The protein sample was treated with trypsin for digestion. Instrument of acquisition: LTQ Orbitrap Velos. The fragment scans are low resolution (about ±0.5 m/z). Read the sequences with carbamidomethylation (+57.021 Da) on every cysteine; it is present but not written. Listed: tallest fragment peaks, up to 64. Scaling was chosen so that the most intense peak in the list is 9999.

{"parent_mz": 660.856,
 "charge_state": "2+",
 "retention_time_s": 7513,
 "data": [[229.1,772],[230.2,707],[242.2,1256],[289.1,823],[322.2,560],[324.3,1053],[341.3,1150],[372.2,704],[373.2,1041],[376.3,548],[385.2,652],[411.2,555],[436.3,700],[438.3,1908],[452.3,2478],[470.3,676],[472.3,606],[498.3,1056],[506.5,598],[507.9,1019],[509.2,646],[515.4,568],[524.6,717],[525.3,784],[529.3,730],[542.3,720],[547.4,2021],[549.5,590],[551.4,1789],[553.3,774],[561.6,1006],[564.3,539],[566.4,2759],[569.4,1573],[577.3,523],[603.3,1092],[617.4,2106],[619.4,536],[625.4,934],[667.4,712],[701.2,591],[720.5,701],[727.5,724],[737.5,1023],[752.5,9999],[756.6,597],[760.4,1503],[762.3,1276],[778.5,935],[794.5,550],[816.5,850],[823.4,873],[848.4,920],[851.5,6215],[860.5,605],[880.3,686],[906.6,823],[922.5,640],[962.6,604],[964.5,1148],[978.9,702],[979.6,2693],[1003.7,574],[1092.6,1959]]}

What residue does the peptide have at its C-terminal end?
It is lysine (K).

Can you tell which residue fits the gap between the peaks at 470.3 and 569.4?
The two peaks differ by 99.1; this matches valine (V), residue mass 99.1.

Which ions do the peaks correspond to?
b2+	229.1
b3-H2O+	324.3
y4+	438.3
b4-H2O+	452.3
b4+	470.3
b5-H2O+	551.4
y5+	566.4
b5+	569.4
a6+	727.5
b6-H2O+	737.5
y6+	752.5
y7+	851.5
y8-NH3+	962.6
y8+	979.6
y9+	1092.6

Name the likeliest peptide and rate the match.
EVLQVWQYGAK
Probability: 99%

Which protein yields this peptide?
Ubiquitin-activating enzyme E1 family protein (CGC20_18245, A0A504Y1R8), residues 386 to 396 (other genes whose proteins hold it: 3).

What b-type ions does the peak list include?
b2, b4 and b5.